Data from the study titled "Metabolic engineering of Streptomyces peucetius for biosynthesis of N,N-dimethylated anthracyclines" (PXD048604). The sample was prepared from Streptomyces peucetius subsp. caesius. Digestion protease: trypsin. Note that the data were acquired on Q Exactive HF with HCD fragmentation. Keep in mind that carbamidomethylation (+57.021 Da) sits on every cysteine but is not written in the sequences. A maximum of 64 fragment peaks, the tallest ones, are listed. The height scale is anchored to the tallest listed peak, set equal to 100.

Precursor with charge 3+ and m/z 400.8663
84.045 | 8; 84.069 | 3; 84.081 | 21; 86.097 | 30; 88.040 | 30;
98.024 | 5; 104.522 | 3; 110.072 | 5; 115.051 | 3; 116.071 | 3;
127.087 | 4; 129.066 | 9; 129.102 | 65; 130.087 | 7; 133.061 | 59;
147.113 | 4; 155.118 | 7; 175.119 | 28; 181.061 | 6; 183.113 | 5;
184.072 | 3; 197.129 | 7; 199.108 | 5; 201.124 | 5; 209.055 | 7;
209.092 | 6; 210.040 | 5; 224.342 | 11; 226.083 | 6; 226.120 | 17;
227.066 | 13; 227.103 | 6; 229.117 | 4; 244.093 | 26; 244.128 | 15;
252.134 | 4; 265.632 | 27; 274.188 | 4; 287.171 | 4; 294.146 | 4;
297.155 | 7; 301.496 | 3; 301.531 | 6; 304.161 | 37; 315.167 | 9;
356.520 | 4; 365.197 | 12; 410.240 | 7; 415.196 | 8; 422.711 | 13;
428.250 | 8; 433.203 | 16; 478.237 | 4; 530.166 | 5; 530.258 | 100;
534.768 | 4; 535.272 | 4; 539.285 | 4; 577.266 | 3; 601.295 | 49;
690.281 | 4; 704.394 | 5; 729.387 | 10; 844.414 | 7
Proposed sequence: DQIDKAPEER
How sure: 0.99
Molecular formula: C49H81N15O20
Precursor error: -1.0 ppm
Matched intensity: 62%
Cleavages seen: 8 of 9
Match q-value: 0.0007
Protein: Elongation factor Tu (tuf, A0ABY6ICY7)
Taxon: Streptomyces peucetius
Observed mass: 1199.577 Da
Stretches of unproven order: D1-Q2
Annotated peaks: {"530.258": "y4+", "601.295": "y5+", "304.161": "y2+", "86.097": "L/I immonium", "88.040": "a1+", "175.119": "y1+", "265.632": "y4++", "244.093": "b2+", "84.081": "K-NH3 immonium", "433.203": "y3+", "244.128": "int DK", "422.711": "y7++", "227.066": "b2-NH3+", "365.197": "y6++", "729.387": "y6+", "315.167": "int DKA", "84.045": "E-H2O immonium", "415.196": "y3-H2O+", "428.250": "int IDKA", "844.414": "y7+", "209.092": "int PE-H2O", "227.103": "int PE", "226.083": "b2-H2O+", "201.124": "int ID-CO", "199.108": "int PE-CO", "229.117": "int ID", "535.272": "y9-NH3++ isotope", "534.768": "y9-NH3++"}